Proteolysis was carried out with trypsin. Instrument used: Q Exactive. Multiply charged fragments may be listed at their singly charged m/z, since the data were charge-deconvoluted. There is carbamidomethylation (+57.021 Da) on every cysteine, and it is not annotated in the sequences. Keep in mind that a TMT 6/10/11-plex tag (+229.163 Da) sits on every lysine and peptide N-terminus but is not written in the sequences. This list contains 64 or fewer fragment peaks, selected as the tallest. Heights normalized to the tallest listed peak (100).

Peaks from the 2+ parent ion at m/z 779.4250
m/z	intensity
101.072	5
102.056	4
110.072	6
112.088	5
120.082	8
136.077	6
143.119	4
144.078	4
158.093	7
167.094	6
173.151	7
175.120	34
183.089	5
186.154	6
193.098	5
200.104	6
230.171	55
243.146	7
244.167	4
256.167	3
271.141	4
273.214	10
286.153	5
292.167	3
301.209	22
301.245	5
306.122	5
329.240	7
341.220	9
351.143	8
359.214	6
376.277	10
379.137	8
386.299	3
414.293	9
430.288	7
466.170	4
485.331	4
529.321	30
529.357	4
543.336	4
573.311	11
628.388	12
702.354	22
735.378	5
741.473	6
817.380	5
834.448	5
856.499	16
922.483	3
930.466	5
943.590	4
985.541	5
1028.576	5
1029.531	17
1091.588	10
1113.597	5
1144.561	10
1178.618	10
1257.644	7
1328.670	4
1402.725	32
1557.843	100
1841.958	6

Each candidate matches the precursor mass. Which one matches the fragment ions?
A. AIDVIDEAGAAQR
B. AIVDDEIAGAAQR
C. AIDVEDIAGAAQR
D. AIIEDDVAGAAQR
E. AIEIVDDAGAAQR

Answer: A (AIDVIDEAGAAQR).

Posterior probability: 99%
Identified fragments: imm. Q 101.072; imm. E 102.056; imm. R-NH3 112.088; y1-NH3 158.093; y1 175.120; AGA internal 200.104; intact tag 230.171; AAQ internal 271.141; a1 273.214; y2-NH3 286.153; b1 301.209; a2 386.299; b2 414.293; b3 529.321; y6 573.311; b4 628.388; y7 702.354; b5 741.473; y8 817.380; b6 856.499; y9 930.466; b7 985.541; y10 1029.531; b9 1113.597; y11 1144.561; y12 1257.644; parent 1557.843